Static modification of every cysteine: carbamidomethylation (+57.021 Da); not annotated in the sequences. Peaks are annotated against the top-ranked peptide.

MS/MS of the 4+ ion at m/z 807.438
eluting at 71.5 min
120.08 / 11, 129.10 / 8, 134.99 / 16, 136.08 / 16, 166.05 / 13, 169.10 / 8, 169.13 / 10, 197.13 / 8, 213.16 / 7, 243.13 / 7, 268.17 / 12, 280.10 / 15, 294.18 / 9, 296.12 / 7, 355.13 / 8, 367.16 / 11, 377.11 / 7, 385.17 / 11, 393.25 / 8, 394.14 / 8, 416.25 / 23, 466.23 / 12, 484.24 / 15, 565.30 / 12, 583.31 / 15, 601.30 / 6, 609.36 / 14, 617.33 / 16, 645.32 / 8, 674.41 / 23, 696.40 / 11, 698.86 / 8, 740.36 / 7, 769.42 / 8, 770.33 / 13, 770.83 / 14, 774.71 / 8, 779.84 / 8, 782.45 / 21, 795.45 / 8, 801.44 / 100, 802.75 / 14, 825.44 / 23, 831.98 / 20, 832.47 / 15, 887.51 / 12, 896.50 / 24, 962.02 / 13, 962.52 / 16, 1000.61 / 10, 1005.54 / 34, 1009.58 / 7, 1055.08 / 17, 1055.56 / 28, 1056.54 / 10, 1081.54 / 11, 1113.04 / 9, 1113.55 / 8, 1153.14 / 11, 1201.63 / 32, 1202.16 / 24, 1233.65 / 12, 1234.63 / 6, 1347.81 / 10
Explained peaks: y4 = 416.25 | y9 = 1000.61 | y12 = 1347.81 | y12^2 = 674.41 | y14^2 = 782.45 | y15^2 = 831.98 | y16^2 = 896.50 | y17^2 = 962.02 | y18^2 = 1005.54 | y19^2 = 1055.08 | y21^2 = 1153.14 | y22^3 = 801.44 | b4 = 385.17 | b5 = 484.24 | b6 = 583.31 | b7 = 696.40 | b8 = 825.44 | y1-H2O = 129.10 | b3-H2O = 296.12 | b4-H2O = 367.16 | b5-H2O = 466.23 | b6-H2O = 565.30 | int PA = 169.10 | int PV-CO = 169.13 | int PV = 197.13 | int VL = 213.16 | int LE = 243.13 | int PAV = 268.17 | int PPV = 294.18 | int PPVV = 393.25 | int PAVVLE = 609.36 | y17^2+i = 962.52
Call: ESPAVVLEPPVVSMEVSEPHILETLKPATK
Est. probability: 99%
Elemental formula: C145H240N34O46S
Bonds covered: 15 of 29
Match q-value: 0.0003
Protein match: Protein SON (SON, P18583)
Protein positions: 181-210
Precursor neutral mass: 3225.723 Da
Termini: one end was not made by the enzyme
Residues whose order the peaks leave open: E1-A4, P10-V11, S17-E18, P19-I21, L22-K26, P27-K30

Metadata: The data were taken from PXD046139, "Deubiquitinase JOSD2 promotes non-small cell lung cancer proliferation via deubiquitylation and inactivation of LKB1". The sample analysed here came from Homo sapiens. Experimental condition: material: cell lysate affinity pull-down. The digestion used trypsin. Which instrument and fragmentation? Q Exactive Plus and HCD.